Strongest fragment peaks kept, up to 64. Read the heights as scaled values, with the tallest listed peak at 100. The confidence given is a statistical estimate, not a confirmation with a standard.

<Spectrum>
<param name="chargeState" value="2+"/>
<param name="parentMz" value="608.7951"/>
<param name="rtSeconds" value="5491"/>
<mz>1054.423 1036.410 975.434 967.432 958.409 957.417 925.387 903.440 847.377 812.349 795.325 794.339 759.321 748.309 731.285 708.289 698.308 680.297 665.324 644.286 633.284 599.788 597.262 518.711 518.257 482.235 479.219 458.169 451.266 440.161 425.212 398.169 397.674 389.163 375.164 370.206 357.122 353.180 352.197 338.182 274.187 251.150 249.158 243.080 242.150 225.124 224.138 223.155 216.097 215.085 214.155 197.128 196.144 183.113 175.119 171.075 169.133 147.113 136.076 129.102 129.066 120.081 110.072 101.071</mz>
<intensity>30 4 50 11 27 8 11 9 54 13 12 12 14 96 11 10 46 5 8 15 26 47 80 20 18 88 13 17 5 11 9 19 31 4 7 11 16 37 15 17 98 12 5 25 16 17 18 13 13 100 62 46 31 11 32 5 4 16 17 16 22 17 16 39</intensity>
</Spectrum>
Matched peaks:
101.071 a1
175.119 y1
214.155 a2
224.138 b2-H2O
225.124 b2-NH3
242.150 b2
274.187 y2
352.197 b3-H2O
353.180 b3-NH3
370.206 b3
451.266 b4-H2O
479.219 y8-H2O++
518.257 y4
599.788 prec-H2O++
633.284 y5
731.285 y6-NH3
748.309 y6
847.377 y7
925.387 b8-H2O
957.417 y8-H2O
958.409 y8-NH3
975.434 y8
Potential peptides: {"QIQVN(deam)DEDVR": "99%"}
Monoisotopic mass: 1215.5731 Da; Precursor error: +2.1 ppm; Species: Homo sapiens

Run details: The material is from Homo sapiens. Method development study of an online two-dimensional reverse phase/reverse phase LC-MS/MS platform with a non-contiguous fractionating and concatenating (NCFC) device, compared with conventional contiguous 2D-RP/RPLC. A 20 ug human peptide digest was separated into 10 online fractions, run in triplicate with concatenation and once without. Sample conditions: fraction: 02. Digested with trypsin. Fragmented using HCD.